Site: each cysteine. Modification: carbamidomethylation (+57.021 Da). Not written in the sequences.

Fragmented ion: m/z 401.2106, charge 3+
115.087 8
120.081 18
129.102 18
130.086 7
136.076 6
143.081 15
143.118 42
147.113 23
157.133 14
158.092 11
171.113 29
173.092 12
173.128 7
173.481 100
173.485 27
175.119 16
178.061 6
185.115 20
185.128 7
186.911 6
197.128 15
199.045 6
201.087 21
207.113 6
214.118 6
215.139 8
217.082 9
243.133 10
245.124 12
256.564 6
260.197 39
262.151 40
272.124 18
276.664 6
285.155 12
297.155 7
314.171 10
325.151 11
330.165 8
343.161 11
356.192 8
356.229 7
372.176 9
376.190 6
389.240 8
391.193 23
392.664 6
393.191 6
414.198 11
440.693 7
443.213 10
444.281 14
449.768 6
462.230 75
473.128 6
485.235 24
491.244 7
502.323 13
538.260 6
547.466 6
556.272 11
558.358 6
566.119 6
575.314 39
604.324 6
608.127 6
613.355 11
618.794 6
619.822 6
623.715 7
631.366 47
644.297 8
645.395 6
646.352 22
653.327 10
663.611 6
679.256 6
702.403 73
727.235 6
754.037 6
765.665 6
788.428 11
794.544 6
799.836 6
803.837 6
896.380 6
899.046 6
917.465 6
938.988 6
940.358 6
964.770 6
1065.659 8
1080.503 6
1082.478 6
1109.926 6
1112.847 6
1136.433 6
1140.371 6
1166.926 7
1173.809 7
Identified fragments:
y1	175.12
y2	262.15
y3	391.19
y4	462.23
y5	575.31
y6	646.35
y8	788.43
y9	917.47
b2	143.08
b3	214.12
b4	285.16
b5	414.20
b6	485.24
b7	556.27
y1-NH3	158.09
y2-NH3	245.12
b7-H2O	538.26
a2	115.09
int AAE	272.12
int LAE	314.17
int AAAE	343.16
Peptide candidates: {"AAAAEAAALAESR": "secure"}
PTMs: none
Elemental formula: C49H84N16O19
Calculated mass: 1200.6099 Da
Precursor mass error: +0.1 ppm
Cleavages seen: 11 of 12
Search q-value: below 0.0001
Protein match: NADP-dependent oxidoreductase domain-containing protein (CHLRE_14g630400v5, A0A2K3CYM5)
Protein positions: 242-254
Organism: Chlamydomonas reinhardtii
Precursor neutral mass: 1200.610 Da
Residues whose order the peaks leave open: none

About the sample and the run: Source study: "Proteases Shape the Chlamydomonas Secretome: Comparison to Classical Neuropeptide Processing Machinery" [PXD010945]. Organism of origin: Chlamydomonas reinhardtii. The sample: material: soluble secretome of mating gametes; extract: SDS-PAGE gel slice, tryptic digest. Proteins were subjected to digestion with trypsin. Instrument: Orbitrap Fusion (fragmentation by HCD).